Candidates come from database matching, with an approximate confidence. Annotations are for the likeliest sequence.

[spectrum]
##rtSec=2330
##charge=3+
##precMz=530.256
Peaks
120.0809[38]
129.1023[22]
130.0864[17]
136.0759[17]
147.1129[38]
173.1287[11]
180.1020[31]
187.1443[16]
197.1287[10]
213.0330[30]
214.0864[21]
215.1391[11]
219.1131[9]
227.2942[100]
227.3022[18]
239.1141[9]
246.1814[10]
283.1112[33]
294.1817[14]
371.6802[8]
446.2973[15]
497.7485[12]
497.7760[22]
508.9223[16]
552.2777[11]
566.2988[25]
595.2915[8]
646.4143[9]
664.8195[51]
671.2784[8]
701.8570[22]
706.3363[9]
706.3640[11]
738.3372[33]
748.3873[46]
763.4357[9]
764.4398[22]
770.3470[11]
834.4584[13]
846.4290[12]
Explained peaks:
  120.08 Imm-F
  129.10 y1-H2O
  130.09 y1-NH3
  136.08 Imm-Y
  147.11 y1
  197.13 b2-CH4SO
  508.92 precursor-CH4SO+++
  595.29 y5
  664.82 y11++
  706.34 y12-CH4SO++
  738.34 y12++
Candidates, best first:
- LM[Oxidation]FDRSEVYGPMK | fairly confident
Modified residues: oxidation on M2; Monoisotopic mass: 1587.7425 Da; Intensity explained: 31%; Bonds covered: 4 of 12; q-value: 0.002; From protein: Aminopeptidase N (ANPEP, P15144); Species: Homo sapiens; Measured neutral mass: 1587.746 Da; Residues the ladder does not order: F3-V8, Y9-M12

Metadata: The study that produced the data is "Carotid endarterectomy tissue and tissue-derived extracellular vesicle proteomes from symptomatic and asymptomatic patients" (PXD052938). The biological source of the sample is Homo sapiens. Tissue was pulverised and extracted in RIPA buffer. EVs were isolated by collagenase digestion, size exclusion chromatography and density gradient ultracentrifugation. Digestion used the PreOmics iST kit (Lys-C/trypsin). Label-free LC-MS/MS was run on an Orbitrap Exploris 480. Enzyme used for proteolysis: trypsin. Fragment spectra were generated by HCD and measured on Orbitrap Exploris 480.